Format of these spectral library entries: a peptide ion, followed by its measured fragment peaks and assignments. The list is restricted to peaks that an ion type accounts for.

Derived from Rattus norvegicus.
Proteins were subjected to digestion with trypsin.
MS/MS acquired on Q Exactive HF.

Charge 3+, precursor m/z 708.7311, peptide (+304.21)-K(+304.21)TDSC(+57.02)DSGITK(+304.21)
(305.21; 10) tag ion
(451.32; 17) y1
(552.37; 18) y2
(722.47; 8) y4
(737.52; 6) b1
(809.51; 19) y5
(953.59; 22) b3
(1171.59; 14) y8
(1315.68; 29) b6
(1387.67; 8) y10
(1402.71; 5) b7
(1459.73; 22) b8
(1544.82; 7) a9
(1572.82; 14) b9
(1673.87; 6) b10
(2124.18; 100) p
How sure: 99%

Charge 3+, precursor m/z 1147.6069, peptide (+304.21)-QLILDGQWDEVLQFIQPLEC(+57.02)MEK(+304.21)
(120.08; 6) imm F
(159.09; 19) imm W
(242.15; 11) internal LQ
(245.08; 7) internal DE
(389.22; 8) internal LQF
(431.16; 14) internal WDE
(433.27; 10) b1
(451.32; 22) y1
(546.36; 18) b2
(580.36; 16) y2
(659.44; 54) b3
(711.40; 12) y3
(772.53; 44) b4
(871.43; 22) y4
(887.55; 42) b5
(944.57; 11) b6
(1000.48; 14) y5
(1072.63; 75) b7
(1113.56; 6) y6
(1210.61; 100) y7
(1258.71; 36) b8
(1320.66; 13) y8-H2O
(1321.65; 19) y8-NH3
(1338.67; 21) y8
(1373.74; 19) b9
(1451.76; 11) y9
(1484.77; 6) b10-H2O
(1502.78; 43) b10
(1598.82; 7) y10
(1601.85; 22) b11
(1714.94; 10) b12
(1990.06; 12) b14
How sure: 99%